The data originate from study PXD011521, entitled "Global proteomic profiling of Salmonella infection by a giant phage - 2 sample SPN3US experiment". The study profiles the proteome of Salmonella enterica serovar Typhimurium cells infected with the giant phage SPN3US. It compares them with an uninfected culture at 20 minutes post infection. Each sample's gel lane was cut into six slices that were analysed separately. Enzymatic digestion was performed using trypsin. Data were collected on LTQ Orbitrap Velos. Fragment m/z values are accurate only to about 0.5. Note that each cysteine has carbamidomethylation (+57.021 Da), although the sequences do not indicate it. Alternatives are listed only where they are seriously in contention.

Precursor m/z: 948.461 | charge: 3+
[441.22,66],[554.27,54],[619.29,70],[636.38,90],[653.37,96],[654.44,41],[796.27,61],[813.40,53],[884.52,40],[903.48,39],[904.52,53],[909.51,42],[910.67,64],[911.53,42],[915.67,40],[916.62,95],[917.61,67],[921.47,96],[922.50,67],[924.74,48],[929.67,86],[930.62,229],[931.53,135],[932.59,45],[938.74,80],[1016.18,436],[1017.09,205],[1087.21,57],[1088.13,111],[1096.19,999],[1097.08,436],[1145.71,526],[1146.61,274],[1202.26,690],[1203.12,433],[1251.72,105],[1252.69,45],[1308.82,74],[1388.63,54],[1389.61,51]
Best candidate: INNVLVCPNSNCISHAEPVSSSFAVK
How sure: 90%
Mods: only the fixed ones
Chemical formula: C121H195N35O40S2
Calculated mass: 2842.3742 Da
Share of listed intensity explained: 55%
Bonds covered: 7 of 25
Order taken from the database: I1-N2, P8-E17, P18-K26
Annotated peaks:
* 441.22 = b4
* 554.27 = b5
* 636.38 = b6-NH3
* 653.37 = b6
* 654.44 = b6 13C
* 813.40 = b7
* 903.48 = y9-H2O
* 904.52 = y9-NH3
* 921.47 = y9
* 922.50 = y9 13C
* 1016.18 = y19^2
* 1096.19 = y20^2
* 1145.71 = y21^2
* 1202.26 = y22^2
* 1251.72 = y23^2
* 1308.82 = y24^2